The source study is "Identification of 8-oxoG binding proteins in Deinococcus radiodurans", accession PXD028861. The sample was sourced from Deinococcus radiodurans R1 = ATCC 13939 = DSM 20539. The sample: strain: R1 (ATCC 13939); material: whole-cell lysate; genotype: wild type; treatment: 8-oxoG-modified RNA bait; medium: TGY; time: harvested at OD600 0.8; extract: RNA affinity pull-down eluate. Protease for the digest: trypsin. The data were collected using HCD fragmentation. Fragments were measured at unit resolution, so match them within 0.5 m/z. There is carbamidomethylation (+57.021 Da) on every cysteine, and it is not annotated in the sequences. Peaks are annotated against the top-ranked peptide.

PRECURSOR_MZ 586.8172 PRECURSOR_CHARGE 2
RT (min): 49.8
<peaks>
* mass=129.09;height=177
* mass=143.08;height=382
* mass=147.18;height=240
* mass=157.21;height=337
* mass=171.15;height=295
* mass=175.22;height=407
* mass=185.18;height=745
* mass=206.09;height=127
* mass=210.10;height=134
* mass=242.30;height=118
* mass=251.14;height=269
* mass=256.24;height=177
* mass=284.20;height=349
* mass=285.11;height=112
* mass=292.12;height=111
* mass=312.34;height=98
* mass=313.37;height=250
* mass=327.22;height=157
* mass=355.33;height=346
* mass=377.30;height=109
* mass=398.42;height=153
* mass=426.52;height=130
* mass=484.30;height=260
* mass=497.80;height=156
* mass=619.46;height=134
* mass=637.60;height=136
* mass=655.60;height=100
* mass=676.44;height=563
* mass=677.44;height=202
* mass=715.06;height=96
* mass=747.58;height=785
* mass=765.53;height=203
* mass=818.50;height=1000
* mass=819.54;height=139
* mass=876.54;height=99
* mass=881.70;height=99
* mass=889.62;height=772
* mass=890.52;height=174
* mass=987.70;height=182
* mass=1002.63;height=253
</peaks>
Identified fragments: 143.08 -> a2+, 157.21 -> y1-H2O+, 171.15 -> b2+, 175.22 -> y1+, 256.24 -> a3+, 284.20 -> b3+, 355.33 -> b4+, 398.42 -> a5+, 426.52 -> b5+, 619.46 -> y5+, 655.60 -> b8+, 676.44 -> y6+, 677.44 -> y6+ isotope, 747.58 -> y7+, 818.50 -> y8+, 819.54 -> y8+ isotope, 889.62 -> y9+, 890.52 -> y9+ isotope, 1002.63 -> y10+
Best match: AVLAAAGTDLDR, secure
Modifications: none | Molecular formula: C49H85N15O18 | Monoisotopic mass: 1171.6197 Da | Precursor error: +0.1 ppm | Share of listed intensity explained: 63% | Bond coverage: 8 of 11 | Taxon: Deinococcus radiodurans | Order not fixed by the main ion series: A1-V2, D9-D11